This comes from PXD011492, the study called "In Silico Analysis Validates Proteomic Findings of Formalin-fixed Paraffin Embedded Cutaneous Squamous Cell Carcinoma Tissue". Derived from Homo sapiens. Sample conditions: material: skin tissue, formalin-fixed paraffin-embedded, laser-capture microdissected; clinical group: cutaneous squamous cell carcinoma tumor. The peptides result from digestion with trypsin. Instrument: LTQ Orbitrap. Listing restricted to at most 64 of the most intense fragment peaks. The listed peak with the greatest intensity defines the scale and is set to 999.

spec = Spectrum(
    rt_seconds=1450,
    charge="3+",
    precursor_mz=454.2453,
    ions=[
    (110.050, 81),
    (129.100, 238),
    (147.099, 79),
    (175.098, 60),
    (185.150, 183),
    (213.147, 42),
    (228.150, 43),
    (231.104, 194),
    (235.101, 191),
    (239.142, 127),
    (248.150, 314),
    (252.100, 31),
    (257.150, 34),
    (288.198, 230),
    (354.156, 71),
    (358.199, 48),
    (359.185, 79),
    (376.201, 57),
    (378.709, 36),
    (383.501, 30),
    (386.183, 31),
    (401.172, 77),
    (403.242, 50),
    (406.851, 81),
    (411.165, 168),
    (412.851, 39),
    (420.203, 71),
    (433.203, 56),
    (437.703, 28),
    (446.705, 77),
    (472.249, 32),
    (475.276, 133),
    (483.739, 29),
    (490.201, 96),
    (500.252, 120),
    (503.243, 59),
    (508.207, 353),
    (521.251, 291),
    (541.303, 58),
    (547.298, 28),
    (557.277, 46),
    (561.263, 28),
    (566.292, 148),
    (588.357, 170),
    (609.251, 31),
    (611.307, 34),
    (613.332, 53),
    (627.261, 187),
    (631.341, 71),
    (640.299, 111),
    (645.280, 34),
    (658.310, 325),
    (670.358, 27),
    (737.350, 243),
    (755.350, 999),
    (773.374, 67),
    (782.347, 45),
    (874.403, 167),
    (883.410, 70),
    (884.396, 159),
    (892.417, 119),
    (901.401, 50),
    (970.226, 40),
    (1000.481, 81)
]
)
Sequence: IVQKHPHTGDTK
Probability correct: 90%
Alternative assignments: none found
Chemical formula: C59H97N19O18 | Calculated monoisotopic mass: 1359.7259 Da | Bonds covered: 4 of 11 | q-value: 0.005 | Source protein: Death-associated protein 1 (DAP, P51397) | Organism: Homo sapiens | Neutral mass: 1359.714 Da
Explained peaks: 420.20 = y4, 521.25 = y5, 658.31 = y6, 892.42 = y8, 503.24 = y5-18, 640.30 = y6-18, 737.35 = y7-18, 874.40 = y8-18, 588.36 = b5-18, 411.17 = internal HTGD